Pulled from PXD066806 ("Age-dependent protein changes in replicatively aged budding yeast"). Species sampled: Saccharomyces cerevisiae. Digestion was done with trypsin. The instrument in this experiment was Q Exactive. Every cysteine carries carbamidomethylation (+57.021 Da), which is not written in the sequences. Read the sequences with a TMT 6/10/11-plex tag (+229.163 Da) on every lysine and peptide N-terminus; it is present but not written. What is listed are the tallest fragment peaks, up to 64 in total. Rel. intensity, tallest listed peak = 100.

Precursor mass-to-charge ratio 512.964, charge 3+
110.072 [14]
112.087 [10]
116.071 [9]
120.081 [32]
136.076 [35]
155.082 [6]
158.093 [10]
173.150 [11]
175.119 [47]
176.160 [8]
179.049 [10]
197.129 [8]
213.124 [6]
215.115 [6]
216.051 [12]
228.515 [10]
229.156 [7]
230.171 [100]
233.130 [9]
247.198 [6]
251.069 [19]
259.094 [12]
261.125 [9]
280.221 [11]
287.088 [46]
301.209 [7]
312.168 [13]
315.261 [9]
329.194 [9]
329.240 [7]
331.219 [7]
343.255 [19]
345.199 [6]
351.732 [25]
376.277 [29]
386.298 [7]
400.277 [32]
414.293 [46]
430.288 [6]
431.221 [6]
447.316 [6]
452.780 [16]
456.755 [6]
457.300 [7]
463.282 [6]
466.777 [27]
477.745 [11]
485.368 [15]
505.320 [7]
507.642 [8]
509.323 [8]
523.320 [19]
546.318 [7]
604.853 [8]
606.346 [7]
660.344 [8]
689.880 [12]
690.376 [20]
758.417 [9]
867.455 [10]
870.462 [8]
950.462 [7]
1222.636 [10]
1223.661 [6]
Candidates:
* KSEELYPGR, 98%
Modified residues: only the fixed ones
Molecular formula: C63[13C]8H115N15[15N]2O20
Monoisotopic mass: 1535.8713 Da
Bonds covered: 5 of 8
Source protein: Pyruvate kinase 1 (CDC19, P00549)
Protein positions: 69-77
Taxon: Saccharomyces cerevisiae
Interpreted peaks:
175.119	y1
329.194	y3
950.462	y8
466.777	b4²⁺
523.320	b5²⁺
604.853	b6²⁺
158.093	y1-NH3
215.115	y2-NH3
312.168	y3-NH3
112.087	imm R-NH3
136.076	imm Y
230.171	intact tag